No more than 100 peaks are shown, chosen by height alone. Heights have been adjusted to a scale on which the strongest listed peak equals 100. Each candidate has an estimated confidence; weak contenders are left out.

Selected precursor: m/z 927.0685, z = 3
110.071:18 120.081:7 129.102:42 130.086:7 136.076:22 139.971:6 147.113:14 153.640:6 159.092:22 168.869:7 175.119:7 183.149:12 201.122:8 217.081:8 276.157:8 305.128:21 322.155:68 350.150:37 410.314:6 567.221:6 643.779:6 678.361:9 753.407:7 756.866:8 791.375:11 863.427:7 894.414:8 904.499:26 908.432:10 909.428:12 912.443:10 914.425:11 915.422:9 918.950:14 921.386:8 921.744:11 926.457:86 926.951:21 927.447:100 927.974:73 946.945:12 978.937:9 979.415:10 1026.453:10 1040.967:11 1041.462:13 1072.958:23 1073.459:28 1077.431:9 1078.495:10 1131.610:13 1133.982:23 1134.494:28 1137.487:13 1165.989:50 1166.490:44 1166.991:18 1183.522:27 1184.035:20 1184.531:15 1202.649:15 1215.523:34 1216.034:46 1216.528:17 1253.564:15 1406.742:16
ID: WYVGEGMEEGEFSEAREDM[+15.9949]AALEK [90%]
Modifications: oxidation on M19 | Formula: C119H175N29O44S2 | Intensity explained: 44% | Bonds covered: 10 of 23 | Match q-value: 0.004 | Termini: one end was not made by the enzyme | Residues the ladder does not order: W1-Y2, G6-M7, E9-E11, F12-D18, M19-L22
Fragment ions: a2 at 322.155 | y21++ at 1165.989 | y22++ iso1 at 1216.034 | y21++ iso1 at 1166.490 | y1-H2O at 129.102 | b2 at 350.150 | y22++ at 1215.523 | y19++ iso1 at 1073.459 | y19++ at 1072.958 | immonium W at 159.092 | immonium Y at 136.076 | y21++ iso2 at 1166.991 | y22++ iso2 at 1216.528 | y1 at 147.113 | y19-CH4SO++ iso1 at 1041.462 | y20++ at 1137.487 | y16++ at 914.425 | y19-CH4SO++ at 1040.967 | y17++ at 978.937 | y6 at 678.361 | y2 at 276.157 | y13++ at 756.866 | prec-NH3+++ at 921.386 | SE internal at 217.081 | y1-NH3 at 130.086 | immonium F at 120.081

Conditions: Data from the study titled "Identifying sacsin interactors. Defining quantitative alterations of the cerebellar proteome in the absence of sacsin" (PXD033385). The study covers Homo sapiens and Mus musculus. Sample conditions: strain: C57BL/6; material: cerebellum; genotype: Sacs knockout; extract: whole tissue lysate (8 M urea); method: Orbitrap Exploris 480. Cleaved with trypsin. Ions fragmented via HCD.